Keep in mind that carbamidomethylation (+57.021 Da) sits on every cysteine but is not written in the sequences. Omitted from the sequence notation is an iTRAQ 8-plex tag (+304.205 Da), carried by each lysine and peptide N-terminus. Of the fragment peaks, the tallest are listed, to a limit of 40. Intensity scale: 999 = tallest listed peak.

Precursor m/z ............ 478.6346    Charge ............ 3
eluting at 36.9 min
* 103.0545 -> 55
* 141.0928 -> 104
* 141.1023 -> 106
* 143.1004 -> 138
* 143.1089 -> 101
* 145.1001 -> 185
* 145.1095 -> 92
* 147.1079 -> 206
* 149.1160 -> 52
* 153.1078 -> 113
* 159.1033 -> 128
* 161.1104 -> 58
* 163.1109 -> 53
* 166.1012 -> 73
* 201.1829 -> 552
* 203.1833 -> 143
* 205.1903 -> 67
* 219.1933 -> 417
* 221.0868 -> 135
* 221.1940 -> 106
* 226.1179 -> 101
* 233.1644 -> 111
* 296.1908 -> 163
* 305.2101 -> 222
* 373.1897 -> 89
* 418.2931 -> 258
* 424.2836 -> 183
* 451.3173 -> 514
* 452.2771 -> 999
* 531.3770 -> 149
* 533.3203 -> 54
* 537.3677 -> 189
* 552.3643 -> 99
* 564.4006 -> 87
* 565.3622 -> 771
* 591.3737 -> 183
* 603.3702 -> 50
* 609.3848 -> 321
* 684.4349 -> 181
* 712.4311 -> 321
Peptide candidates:
1) FLFIGTK	99%
Modified residues: only the fixed ones
Mass error: -5.8 ppm
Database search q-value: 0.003
Protein: Small ribosomal subunit protein uS2 (rpsB, B0JTL2)
Location: 67-73
Organism: Microcystis aeruginosa
Fragment ions: 296.19 is y3-H2O^2+; 305.21 is whole tag; 424.28 is a1; 451.32 is y1; 452.28 is b1; 537.37 is a2; 552.36 is y2; 565.36 is b2; 591.37 is y3-H2O; 609.38 is y3; 684.43 is a3; 712.43 is b3

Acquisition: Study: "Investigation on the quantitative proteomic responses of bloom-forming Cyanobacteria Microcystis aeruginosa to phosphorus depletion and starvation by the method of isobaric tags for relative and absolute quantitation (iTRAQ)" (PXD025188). In terms of species, the sample is from Microcystis aeruginosa. Conditions of this sample: strain: FACHB-905; material: cells; medium: BG-11 with varied phosphorus; time: 7 days; mixed conditions: phosphorus 5.4 mg/L (2 replicates), 0.054 mg/L (3 replicates), 0 mg/L (3 replicates); fraction: SCX fraction 6. Enzyme: trypsin. Tandem mass spectra were obtained on Q Exactive HF by means of HCD fragmentation.